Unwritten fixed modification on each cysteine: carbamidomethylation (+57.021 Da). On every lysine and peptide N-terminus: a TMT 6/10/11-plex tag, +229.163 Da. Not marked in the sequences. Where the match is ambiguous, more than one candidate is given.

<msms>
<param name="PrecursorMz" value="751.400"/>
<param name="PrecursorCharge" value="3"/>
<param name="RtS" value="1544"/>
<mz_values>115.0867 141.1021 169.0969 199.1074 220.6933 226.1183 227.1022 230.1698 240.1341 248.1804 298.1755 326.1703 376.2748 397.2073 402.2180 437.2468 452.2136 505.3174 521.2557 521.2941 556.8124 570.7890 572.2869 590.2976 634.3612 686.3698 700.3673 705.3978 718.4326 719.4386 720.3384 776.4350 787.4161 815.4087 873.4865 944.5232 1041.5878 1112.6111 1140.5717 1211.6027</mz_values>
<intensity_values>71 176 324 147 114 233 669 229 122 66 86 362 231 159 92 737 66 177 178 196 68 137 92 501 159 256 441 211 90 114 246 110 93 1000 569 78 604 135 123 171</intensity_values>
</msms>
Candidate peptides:
1. GN(deam)STPQPEVAPAPAAEEK (confident)
Modified residues: deamidation on N2; Chemical formula: C92[13C]8H160N22[15N]2O34; Theoretical neutral mass: 2251.1738 Da; Matched intensity: 75%; Protein match: Response regulator (DQK91_00740, A0A6P1ZPL4); Residues: 123-140; Taxon: Oceanidesulfovibrio marinus; Stretches of unproven order: G1-N2, S3-T4, P5-Q6, P7-V9
Fragment annotation: 376.2748 y1, 505.3174 y2, 634.3612 y3, 705.3978 y4, 776.4350 y5, 873.4865 y6, 437.2468 y6^2, 944.5232 y7, 521.2941 y8^2, 1112.6111 y9, 556.8124 y9^2, 402.2180 b2, 590.2976 b4, 815.4087 b6, 1140.5717 b9, 1211.6027 b10, 572.2869 b4-H2O, 787.4161 a6, 141.1021 AP-CO internal, 169.0969 AP internal, 199.1074 TP internal, 226.1183 PQ internal, 227.1022 PE internal, 240.1341 APA internal, 326.1703 PEV internal, 397.2073 PEVA internal, 452.2136 PQPE internal, 230.1698 whole tag

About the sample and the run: Sample organism: Oceanidesulfovibrio marinus. Experimental condition: run type: fraction series; strain: CS1; material: cells. Protein digestion was performed with trypsin. Peptides were fragmented with HCD and the spectra were recorded on Q Exactive Plus.